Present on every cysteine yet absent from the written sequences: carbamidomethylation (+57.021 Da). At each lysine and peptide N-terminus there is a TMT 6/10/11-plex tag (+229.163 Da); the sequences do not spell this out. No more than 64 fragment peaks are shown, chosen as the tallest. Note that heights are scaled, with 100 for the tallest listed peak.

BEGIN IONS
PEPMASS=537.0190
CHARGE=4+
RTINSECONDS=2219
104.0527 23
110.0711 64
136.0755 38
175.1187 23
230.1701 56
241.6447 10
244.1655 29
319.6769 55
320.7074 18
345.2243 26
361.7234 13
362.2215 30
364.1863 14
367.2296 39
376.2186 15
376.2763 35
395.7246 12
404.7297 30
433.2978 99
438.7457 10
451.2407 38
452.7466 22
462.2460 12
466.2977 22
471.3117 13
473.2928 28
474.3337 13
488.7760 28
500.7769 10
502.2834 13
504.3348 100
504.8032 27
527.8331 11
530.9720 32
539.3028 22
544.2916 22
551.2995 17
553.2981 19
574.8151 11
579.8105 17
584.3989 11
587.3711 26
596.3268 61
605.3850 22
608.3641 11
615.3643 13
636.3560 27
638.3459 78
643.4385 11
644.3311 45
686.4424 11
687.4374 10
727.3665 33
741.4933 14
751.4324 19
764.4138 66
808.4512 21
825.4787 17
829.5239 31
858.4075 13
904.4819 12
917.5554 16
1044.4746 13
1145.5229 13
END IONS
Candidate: SGVYQHVTGEMMGGHAVR
How sure: firm
Close rivals: -
Modifications: only the fixed ones
Molecular formula: C88[13C]4H146N27[15N]O27S2
Precursor mass error: +0.5 ppm
Explained intensity: 39%
Cleavages seen: 14 of 17
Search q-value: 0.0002
Species: Felis catus
Order not fixed by the main ion series: S1-V3, A16-V17
Peak assignments:
* 104.0527 = Imm-M
* 110.0711 = Imm-H
* 136.0755 = Imm-Y
* 175.1187 = y1
* 230.1701 = tag ion
* 241.6447 = y4²⁺
* 345.2243 = y3
* 364.1863 = y7²⁺
* 451.2407 = b6²⁺
* 473.2928 = b3
* 500.7769 = b7²⁺
* 539.3028 = y5
* 551.2995 = b8²⁺
* 579.8105 = b9²⁺
* 596.3268 = y6
* 608.3641 = a4
* 636.3560 = b4
* 644.3311 = b10²⁺
* 727.3665 = y7
* 764.4138 = b5
* 858.4075 = y8
* 1044.4746 = y10
* 1145.5229 = y11

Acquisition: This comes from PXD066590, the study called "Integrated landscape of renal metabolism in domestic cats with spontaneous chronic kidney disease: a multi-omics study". The sample derives from Felis catus. Recorded for this sample: material: kidney medulla. Protein digestion was performed with trypsin. These spectra were measured on Orbitrap Fusion Lumos.